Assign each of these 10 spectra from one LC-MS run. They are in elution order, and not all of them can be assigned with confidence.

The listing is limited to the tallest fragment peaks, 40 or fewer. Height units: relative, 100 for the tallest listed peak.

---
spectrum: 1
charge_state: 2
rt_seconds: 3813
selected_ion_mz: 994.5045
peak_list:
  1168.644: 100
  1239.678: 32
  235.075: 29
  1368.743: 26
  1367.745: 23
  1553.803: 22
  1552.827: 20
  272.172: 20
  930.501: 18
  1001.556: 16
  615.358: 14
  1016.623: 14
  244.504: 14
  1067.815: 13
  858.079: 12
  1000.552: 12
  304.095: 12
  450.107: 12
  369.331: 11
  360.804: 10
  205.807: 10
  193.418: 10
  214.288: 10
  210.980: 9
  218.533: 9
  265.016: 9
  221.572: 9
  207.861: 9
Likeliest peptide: M[Oxidation]SSLGQGAAPASAGAVTGGKPR with an M+1 precursor (confidence 0.90)
Calculated mass: 1985.9953 Da
Bonds covered: 8 of 21
Measured neutral mass: 1986.994 Da (M+1 peak)
Peak annotations: 235.075 -> b2, 272.172 -> y2, 304.095 -> b3-H2O, 615.358 -> y6, 1000.552 -> y11, 1001.556 -> y11 13C, 1168.644 -> y13, 1239.678 -> y14, 1367.745 -> y16, 1368.743 -> y16 13C, 1552.827 -> y18

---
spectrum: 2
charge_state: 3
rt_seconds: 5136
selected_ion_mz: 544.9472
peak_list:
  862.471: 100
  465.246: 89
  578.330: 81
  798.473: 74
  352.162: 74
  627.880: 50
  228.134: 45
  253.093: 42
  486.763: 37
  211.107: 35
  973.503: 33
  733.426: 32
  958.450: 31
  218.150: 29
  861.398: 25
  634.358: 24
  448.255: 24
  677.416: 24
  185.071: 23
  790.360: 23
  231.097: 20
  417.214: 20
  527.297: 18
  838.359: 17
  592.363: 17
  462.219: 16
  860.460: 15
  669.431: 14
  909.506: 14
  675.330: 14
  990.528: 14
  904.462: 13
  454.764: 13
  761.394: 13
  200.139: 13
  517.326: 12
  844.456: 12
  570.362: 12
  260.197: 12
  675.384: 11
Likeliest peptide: DHVIIPPAN[Deamidated]NVEDAK (confidence 0.95)
Calculated mass: 1631.8155 Da
Precursor error: +2.6 ppm
Bonds covered: 10 of 14
Measured neutral mass: 1631.820 Da
Peak annotations: 200.139 -> y2-H2O, 218.150 -> y2, 253.093 -> b2, 352.162 -> b3, 462.219 -> y4, 465.246 -> b4, 578.330 -> b5, 675.330 -> y6, 675.384 -> b6, 790.360 -> y7, 861.398 -> y8, 958.450 -> y9

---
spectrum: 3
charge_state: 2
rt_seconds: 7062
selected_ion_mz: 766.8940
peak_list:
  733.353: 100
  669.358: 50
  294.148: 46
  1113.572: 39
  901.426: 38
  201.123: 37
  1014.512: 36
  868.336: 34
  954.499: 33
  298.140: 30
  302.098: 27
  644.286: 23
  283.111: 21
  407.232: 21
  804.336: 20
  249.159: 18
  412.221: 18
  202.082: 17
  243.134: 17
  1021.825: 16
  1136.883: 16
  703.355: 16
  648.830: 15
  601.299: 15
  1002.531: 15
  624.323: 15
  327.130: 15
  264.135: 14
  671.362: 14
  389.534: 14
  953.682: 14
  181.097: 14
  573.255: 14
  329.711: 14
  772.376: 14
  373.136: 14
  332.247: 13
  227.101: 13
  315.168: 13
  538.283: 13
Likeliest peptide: LSDEQAKELVNSLS (confidence 0.99)
Calculated mass: 1531.7730 Da
Precursor error: +0.3 ppm
Bonds covered: 7 of 13
Measured neutral mass: 1531.773 Da
Peak annotations: 201.123 -> b2, 298.140 -> b3-H2O, 315.168 -> NSL internal, 373.136 -> DEQ internal, 573.255 -> b5, 644.286 -> b6, 648.830 -> b12-H2O(2+), 772.376 -> b7, 901.426 -> b8, 1014.512 -> b9, 1113.572 -> b10

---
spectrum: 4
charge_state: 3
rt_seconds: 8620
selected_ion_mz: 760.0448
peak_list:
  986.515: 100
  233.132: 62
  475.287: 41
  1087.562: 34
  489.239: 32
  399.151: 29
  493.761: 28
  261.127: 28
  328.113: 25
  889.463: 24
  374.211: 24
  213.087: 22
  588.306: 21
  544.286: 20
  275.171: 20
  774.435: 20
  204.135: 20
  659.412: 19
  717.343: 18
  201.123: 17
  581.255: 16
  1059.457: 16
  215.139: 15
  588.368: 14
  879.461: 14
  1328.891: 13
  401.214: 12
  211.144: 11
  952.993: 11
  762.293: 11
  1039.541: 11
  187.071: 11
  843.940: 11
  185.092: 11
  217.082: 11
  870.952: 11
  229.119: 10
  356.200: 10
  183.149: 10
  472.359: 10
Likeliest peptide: M[Oxidation]ILDVETDGSITPDDAISLAGK with an M+1 precursor (confidence 0.99)
Calculated mass: 2276.1094 Da
Bonds covered: 14 of 21
Measured neutral mass: 2277.113 Da (M+1 peak)
Peak annotations: 185.092 -> PD-CO internal, 187.071 -> DA internal, 201.123 -> SI internal, 204.135 -> y2, 213.087 -> PD internal, 215.139 -> IT internal, 217.082 -> TD internal, 229.119 -> LD internal, 233.132 -> a2, 261.127 -> b2, 275.171 -> y3, 328.113 -> PDD internal, 356.200 -> b3-H2O, 374.211 -> b3, 399.151 -> PDDA internal, 475.287 -> y5, 489.239 -> b4, 493.761 -> y10(2+), 544.286 -> y11(2+), 588.306 -> b5, 588.368 -> y6, 659.412 -> y7, 717.343 -> b6, 774.435 -> y8, 889.463 -> y9, 986.515 -> y10, 1059.457 -> b10-H2O, 1087.562 -> y11

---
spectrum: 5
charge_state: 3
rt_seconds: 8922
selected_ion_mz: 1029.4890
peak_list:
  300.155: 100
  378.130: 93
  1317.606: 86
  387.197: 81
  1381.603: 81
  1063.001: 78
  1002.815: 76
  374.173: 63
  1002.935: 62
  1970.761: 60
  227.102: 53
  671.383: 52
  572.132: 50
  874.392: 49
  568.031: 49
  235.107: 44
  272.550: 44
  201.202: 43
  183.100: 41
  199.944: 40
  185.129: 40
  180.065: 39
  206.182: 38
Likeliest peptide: AIDFDVVSNPEFLKEGDAVDDFM[Oxidation]KPDR with an M+1 precursor (confidence 0.60)
Measured neutral mass: 3085.445 Da (M+1 peak)
Peak annotations: 185.129 -> b2, 300.155 -> b3, 374.173 -> PEF internal, 378.130 -> DFD internal, 387.197 -> y3, 1063.001 -> y18(2+), 1317.606 -> b12-NH3, 1381.603 -> y12

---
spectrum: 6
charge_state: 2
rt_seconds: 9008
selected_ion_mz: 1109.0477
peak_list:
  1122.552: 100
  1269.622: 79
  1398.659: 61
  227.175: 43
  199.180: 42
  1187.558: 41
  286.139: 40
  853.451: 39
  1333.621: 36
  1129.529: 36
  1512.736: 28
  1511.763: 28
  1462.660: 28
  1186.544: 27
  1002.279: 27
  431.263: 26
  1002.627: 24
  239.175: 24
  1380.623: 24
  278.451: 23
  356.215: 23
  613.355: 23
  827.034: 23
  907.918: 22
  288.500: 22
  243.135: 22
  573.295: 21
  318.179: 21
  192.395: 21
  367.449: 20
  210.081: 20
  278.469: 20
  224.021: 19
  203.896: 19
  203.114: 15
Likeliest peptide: LLEDGLIEFGPDEIM[Oxidation]QPQR with an M+1 precursor (confidence 0.90)
Calculated mass: 2215.0831 Da
Bonds covered: 6 of 18
Measured neutral mass: 2216.081 Da (M+1 peak)
Peak annotations: 199.180 -> a2, 227.175 -> b2, 286.139 -> DGL internal, 356.215 -> b3, 853.451 -> y7-CH4SO, 1122.552 -> y10-CH4SO, 1129.529 -> y9, 1186.544 -> y10, 1187.558 -> y10 13C, 1269.622 -> y11-CH4SO, 1333.621 -> y11, 1398.659 -> y12-CH4SO, 1462.660 -> y12

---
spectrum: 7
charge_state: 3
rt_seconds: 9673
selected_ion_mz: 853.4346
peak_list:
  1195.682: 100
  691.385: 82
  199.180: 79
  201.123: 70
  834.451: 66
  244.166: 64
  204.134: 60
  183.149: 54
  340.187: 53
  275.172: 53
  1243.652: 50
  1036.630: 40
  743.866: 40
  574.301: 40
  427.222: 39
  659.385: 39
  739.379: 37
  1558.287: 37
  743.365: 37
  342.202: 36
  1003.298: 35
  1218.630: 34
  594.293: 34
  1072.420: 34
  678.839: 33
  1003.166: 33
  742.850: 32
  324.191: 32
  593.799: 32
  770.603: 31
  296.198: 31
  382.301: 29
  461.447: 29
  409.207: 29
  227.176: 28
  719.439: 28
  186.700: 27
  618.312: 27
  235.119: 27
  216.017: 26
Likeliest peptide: LLDPPLHEFLPHTDAEIDDLAGK with an M+2 precursor (confidence 0.60)
Measured neutral mass: 2557.282 Da (M+2 peak)
Peak annotations: 199.180 -> a2, 204.134 -> y2, 227.176 -> b2, 275.172 -> y3, 324.191 -> b3-H2O, 342.202 -> b3, 618.312 -> y6

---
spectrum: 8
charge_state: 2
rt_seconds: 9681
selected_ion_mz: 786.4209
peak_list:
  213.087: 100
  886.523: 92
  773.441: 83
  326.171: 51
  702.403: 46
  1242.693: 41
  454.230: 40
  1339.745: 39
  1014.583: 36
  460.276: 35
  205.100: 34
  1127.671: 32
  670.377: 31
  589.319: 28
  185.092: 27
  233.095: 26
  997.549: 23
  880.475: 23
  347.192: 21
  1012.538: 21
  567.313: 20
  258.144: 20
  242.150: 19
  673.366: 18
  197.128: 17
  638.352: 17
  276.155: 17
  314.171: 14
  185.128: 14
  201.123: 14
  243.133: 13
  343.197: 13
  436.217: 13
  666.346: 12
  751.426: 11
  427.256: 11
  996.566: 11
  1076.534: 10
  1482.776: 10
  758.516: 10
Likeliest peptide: MTPDLQLALELAEK (confidence 0.99)
Calculated mass: 1570.8276 Da
Precursor error: -0.3 ppm
Bonds covered: 11 of 13
Measured neutral mass: 1570.827 Da
Peak annotations: 185.092 -> PD-CO internal, 185.128 -> LA internal, 205.100 -> a2, 213.087 -> PD internal, 233.095 -> b2, 242.150 -> LQ internal, 243.133 -> LE internal, 258.144 -> y2-H2O, 276.155 -> y2, 314.171 -> ALE internal, 326.171 -> PDL internal, 347.192 -> y3, 427.256 -> LALE internal, 454.230 -> PDLQ internal, 460.276 -> y4, 567.313 -> PDLQL internal, 589.319 -> y5, 638.352 -> PDLQLA internal, 670.377 -> y12(2+), 702.403 -> y6, 773.441 -> y7, 886.523 -> y8, 996.566 -> y9-H2O, 997.549 -> y9-NH3, 1014.583 -> y9, 1127.671 -> y10, 1242.693 -> y11, 1339.745 -> y12

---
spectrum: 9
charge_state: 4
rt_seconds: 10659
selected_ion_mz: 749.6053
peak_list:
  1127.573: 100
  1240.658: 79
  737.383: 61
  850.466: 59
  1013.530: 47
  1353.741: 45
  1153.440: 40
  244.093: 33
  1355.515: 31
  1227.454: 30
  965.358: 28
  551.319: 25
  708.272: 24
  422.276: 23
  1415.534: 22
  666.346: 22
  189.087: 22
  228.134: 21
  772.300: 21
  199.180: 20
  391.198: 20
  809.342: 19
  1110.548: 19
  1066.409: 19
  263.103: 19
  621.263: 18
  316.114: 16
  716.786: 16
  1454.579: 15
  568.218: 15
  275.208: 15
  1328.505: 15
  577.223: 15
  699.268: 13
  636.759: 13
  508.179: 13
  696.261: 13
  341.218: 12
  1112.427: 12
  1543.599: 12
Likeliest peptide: STDGD[Dehydrated]THLGGDDFDQVIINYLADEFKK (confidence 0.25); alternatively STDGDT[Dehydrated]HLGGDDFDQVIINYLADEFKK (confidence 0.25); alternatively STD[Dehydrated]GDTHLGGDDFDQVIINYLADEFKK (confidence 0.25); alternatively STDGDTHLGGDD[Dehydrated]FDQVIINYLADEFKK (confidence 0.05)
The site of the modification is ambiguous.
Measured neutral mass: 2994.392 Da
Peak annotations, assuming the first: 189.087 -> b2, 228.134 -> QV internal, 244.093 -> DQ internal, 263.103 -> DF internal, 275.208 -> y2, 316.114 -> ADE internal, 341.218 -> QVI internal, 391.198 -> INY internal, 422.276 -> y3, 551.319 -> y4, 568.218 -> b12-H2O(2+), 577.223 -> b12(2+), 666.346 -> y5, 696.261 -> b7, 699.268 -> b14-H2O(2+), 708.272 -> b14(2+), 737.383 -> y6, 772.300 -> b15(2+), 809.342 -> b8, 850.466 -> y7, 1013.530 -> y8, 1110.548 -> y9-NH3, 1127.573 -> y9, 1153.440 -> b12, 1240.658 -> y10, 1353.741 -> y11, 1415.534 -> b14, 1543.599 -> b15

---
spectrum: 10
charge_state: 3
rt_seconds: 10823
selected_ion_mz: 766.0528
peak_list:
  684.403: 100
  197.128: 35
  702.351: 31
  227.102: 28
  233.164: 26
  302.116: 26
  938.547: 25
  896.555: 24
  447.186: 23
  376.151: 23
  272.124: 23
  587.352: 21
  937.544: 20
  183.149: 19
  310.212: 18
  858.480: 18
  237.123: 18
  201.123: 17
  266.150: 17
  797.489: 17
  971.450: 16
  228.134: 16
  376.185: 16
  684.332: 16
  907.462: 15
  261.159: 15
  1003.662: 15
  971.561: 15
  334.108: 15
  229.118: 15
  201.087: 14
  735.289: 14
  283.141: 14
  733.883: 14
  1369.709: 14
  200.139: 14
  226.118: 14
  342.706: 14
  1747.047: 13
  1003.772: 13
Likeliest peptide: STTVEDVEYM[Oxidation]LDVLPGIIER with an M+1 precursor (confidence 0.60)
Measured neutral mass: 2295.137 Da (M+1 peak)
Peak annotations: 272.124 -> b3-H2O, 310.212 -> VLP internal, 342.706 -> y6(2+), 376.151 -> M[Oxidation]LD internal, 587.352 -> y5, 684.403 -> y6, 797.489 -> y7, 896.555 -> y8

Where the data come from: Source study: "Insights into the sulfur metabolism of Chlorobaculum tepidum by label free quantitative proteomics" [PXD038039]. The specimen is from Chlorobaculum tepidum TLS. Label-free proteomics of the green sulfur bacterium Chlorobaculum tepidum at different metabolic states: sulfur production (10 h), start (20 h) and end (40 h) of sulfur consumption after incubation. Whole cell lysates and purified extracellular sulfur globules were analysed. Recorded for this sample: material: whole cell lysate; time: 40 hours post incubation. Proteolysis was carried out with trypsin. Spectra were acquired by HCD fragmentation.